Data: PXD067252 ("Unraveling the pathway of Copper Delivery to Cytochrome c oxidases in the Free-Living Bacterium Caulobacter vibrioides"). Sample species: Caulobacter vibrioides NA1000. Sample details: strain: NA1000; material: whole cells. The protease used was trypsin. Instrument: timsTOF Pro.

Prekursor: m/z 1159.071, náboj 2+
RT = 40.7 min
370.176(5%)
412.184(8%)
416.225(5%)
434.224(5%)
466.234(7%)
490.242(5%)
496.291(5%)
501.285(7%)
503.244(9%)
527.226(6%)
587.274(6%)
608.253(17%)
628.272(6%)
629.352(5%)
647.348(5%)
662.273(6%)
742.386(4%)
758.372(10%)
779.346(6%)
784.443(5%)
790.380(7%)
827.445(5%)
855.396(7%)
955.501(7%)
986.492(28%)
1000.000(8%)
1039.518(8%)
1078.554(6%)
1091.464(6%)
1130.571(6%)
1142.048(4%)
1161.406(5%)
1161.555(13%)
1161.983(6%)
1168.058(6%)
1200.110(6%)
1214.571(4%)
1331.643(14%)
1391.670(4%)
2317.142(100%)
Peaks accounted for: [(608.25, "y6+"), (1331.64, "y14+"), (1130.57, "y22++"), (986.49, "b9+"), (527.23, "b5-NH3+"), (628.27, "b6-NH3+"), (855.40, "b8-H2O+"), (2317.14, "precursor+")]
Likeliest peptide: GWTAQTLDLPANSAIGLGSSDDK (prob. 60%)
Precursor neutral mass: 2316.127 Da